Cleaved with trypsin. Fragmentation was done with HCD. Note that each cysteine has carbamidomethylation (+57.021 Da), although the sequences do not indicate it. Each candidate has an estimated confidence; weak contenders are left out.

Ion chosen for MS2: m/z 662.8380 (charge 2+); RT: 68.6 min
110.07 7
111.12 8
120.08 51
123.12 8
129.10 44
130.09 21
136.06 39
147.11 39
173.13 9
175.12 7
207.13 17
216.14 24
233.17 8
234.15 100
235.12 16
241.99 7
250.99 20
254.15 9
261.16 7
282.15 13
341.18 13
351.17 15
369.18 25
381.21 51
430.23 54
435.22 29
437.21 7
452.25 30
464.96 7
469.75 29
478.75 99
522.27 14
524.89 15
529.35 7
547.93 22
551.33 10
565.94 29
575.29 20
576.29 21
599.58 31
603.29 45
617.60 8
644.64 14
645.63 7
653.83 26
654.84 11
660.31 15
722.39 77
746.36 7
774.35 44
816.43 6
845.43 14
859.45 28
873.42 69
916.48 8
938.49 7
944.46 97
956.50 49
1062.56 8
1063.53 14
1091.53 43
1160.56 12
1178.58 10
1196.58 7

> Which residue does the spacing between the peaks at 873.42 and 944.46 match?
It works out to 71.04, which fits alanine (A) (residue mass 71.04).

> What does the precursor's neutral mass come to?
Computed: 1323.661 Da. Method: (m/z − 1.00728) × 2.

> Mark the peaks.
147.11 = y1, 234.15 = y2, 381.21 = y3, 452.25 = y4, 722.39 = y7, 859.45 = y8, 430.23 = y8++, 956.50 = y9, 478.75 = y9++, 522.27 = y10++, 282.15 = b3, 369.18 = b4, 603.29 = b6, 660.31 = b7, 774.35 = b8, 873.42 = b9, 437.21 = b9++, 944.46 = b10, 1091.53 = b11, 129.10 = y1-H2O, 130.09 = y1-NH3, 216.14 = y2-H2O, 938.49 = y9-H2O, 469.75 = y9-H2O++, 351.17 = b4-H2O, 1160.56 = b12-H2O, 254.15 = a3, 341.18 = a4, 575.29 = a6, 746.36 = a8, 845.43 = a9, 1063.53 = a11, 653.83 = precursor-H2O++, 207.13 = internal PH-CO, 235.12 = internal PH, 576.29 = internal PHGNVA, 110.07 = imm. H, 120.08 = imm. F

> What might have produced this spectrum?
[Gln->pyro-Glu]-QGLSPHGNVAFSK
Certainty: 0.99

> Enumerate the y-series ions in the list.
y1, y2, y3, y4, y7, y8, y9 and y10.